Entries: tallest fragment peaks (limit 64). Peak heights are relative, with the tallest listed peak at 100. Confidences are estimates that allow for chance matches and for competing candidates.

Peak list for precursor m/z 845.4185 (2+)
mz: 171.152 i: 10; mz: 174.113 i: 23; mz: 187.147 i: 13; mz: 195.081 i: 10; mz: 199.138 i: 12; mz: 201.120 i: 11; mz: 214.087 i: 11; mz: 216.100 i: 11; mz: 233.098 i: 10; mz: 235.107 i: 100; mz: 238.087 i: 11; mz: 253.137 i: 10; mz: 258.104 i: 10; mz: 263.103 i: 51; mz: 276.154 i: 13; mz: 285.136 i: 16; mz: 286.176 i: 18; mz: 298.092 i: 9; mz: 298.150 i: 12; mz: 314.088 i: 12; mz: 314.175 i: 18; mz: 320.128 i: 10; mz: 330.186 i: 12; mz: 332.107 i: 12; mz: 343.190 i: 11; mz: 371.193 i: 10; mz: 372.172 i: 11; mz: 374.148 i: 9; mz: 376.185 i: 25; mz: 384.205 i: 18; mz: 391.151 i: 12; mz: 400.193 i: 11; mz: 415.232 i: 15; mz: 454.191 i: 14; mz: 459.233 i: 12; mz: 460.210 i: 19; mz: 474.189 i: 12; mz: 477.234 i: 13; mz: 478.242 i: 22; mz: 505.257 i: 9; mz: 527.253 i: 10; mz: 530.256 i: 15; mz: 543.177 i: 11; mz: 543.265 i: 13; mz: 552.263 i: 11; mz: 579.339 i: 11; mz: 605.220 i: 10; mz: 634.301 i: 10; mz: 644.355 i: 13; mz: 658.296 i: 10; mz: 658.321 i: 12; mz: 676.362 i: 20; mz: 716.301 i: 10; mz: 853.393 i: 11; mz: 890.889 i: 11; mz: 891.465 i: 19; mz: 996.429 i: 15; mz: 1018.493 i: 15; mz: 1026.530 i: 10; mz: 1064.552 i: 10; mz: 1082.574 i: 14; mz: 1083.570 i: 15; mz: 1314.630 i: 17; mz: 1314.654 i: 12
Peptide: DFLTMSSTDLFTALK [favoured]
Measured neutral mass: 1688.822 Da
What each peak is:
579.339	y(5)
1082.574	y(10)
1314.654	y(12)
263.103	b(2)
376.185	b(3)
477.234	b(4)
891.465	y(8)-NH3
1064.552	y(10)-H2O
235.107	a(2)
286.176	internal TAL
320.128	internal TMS
1083.570	y(10) iso1

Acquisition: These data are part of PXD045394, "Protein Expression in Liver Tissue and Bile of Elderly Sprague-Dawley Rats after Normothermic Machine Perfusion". Sample origin: Rattus norvegicus. Sample details: strain: Sprague-Dawley; material: liver tissue. The protein sample was treated with trypsin for digestion. Which instrument? impact II.